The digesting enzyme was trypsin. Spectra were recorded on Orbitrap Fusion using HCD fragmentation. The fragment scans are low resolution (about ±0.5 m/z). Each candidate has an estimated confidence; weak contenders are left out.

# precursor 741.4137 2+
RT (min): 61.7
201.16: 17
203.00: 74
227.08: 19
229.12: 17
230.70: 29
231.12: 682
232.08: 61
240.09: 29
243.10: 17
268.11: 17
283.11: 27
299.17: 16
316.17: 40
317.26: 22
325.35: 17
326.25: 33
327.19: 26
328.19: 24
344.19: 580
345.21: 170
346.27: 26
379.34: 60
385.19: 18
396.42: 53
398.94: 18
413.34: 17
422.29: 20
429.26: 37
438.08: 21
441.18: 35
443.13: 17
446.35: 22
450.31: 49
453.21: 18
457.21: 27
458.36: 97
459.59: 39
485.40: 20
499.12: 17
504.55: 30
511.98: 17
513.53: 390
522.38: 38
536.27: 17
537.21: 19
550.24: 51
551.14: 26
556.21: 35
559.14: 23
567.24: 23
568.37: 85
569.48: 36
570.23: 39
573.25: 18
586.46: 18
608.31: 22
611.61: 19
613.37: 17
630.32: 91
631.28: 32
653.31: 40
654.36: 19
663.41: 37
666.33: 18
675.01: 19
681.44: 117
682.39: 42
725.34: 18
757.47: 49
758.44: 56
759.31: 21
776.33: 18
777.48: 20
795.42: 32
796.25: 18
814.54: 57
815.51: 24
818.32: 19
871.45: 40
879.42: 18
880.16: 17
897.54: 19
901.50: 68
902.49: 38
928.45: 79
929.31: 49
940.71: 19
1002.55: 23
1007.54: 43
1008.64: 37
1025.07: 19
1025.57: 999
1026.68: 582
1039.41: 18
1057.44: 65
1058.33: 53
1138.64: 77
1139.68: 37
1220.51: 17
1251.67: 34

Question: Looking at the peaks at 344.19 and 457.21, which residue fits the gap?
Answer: That is a gap of 113.02, so it matches leucine or isoleucine (L/I) (residue mass 113.08).

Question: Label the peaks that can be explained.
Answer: y3 +PTK (345.21) | y4 +L (458.36) | y6 +GD (630.32) | y7 +Q (758.44) | y8 +L (871.45) | y9 +G (928.45) | y10 +P (1025.57) | y10(2+) (513.53) | y11 +I (1138.64) | y12 +I (1251.67) | b2 +TE (231.12) | b3 +I (344.19) | b4 +I (457.21) | y4-NH3 (441.18) | y5-NH3 (556.21) | b3-H2O (326.25) | a3 (316.17) | a4 (429.26) | y6 iso1 (631.28) | y7 iso1 (759.31) | y9 iso1 (929.31) | y10 iso1 (1026.68) | y11 iso1 (1139.68)

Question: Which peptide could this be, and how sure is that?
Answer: TEIIPGLQGDLPTK [confident, 99%]

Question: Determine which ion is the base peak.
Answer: m/z 1025.57: y10, the last 10 residues (PGLQGDLPTK), charge 1+.

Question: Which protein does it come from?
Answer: Glycosyl hydrolase family protein (BGLC1, A0A1P8BG25), residues 273 to 286; the same sequence is also encoded elsewhere (other genes: 1).

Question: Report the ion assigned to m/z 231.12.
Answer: mz=231.12; ion=b2; description=the first 2 residues (TE), charge 1+

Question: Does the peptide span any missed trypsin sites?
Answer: There are none.